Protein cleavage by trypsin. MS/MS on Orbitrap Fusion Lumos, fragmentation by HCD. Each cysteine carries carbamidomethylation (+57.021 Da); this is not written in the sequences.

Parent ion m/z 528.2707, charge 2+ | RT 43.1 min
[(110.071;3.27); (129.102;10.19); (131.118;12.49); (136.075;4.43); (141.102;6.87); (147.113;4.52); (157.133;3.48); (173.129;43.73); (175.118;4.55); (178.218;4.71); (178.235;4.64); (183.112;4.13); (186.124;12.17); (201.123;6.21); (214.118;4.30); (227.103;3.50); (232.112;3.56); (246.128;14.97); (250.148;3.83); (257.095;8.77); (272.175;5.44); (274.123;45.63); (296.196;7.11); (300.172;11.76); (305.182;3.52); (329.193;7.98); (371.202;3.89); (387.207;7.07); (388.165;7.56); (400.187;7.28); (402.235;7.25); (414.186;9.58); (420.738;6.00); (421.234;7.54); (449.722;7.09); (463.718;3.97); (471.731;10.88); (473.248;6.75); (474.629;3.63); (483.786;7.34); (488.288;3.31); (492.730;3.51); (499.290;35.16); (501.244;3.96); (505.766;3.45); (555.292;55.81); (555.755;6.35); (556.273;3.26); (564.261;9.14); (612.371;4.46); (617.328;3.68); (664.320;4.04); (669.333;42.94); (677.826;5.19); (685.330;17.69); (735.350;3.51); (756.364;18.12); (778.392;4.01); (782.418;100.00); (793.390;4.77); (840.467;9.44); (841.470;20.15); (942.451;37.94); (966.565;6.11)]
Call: ICLNPEGPR - 99%
Modifications: only the fixed ones | Formula: C44H74N14O14S | Calculated mass: 1054.5230 Da | Precursor error: +3.7 ppm | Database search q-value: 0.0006 | Residues the ladder does not order: P5-E6
Ion assignments:
175.118	y1
227.103	internal-PE
246.128	a2
272.175	y2
274.123	b2
329.193	y3
387.207	b3
388.165	internal-CLN
471.731	y8 2+
501.244	b4
555.292	y5
669.333	y6
782.418	y7
942.451	y8
Looks chimeric with: TVPERFHCVGGSVQNPEKIPPTGK [z=5] - y1 147.113, b2 201.123, y3 305.182, y4 402.235, y5 499.290, y6 612.371, y9 966.565